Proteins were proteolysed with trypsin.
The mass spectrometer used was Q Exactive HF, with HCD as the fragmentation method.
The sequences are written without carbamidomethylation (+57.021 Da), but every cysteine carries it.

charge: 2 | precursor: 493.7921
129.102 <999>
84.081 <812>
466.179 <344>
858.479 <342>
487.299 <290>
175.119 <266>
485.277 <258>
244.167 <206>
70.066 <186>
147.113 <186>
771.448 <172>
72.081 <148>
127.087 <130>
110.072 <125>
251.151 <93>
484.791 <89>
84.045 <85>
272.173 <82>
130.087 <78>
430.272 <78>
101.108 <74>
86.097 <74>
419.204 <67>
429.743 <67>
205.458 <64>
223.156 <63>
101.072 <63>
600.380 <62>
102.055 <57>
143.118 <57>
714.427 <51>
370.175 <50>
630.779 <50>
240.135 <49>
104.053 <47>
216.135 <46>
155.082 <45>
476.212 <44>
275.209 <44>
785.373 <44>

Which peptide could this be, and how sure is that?
KSGNLPSKR
Assignment confidence: 0.99

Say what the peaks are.
175.119 y(1); 487.299 y(4); 600.380 y(5); 714.427 y(6); 771.448 y(7); 858.479 y(8); 429.743 y(8)^2; 216.135 b(2); 370.175 b(4)-17; 101.108 a(1); 484.791 prec-18^2; 485.277 prec-17^2; 70.066 immonium P; 84.081 immonium K-17; 86.097 immonium L/I

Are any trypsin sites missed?
Yes, 2; the enzyme did not cut after K1 and K8.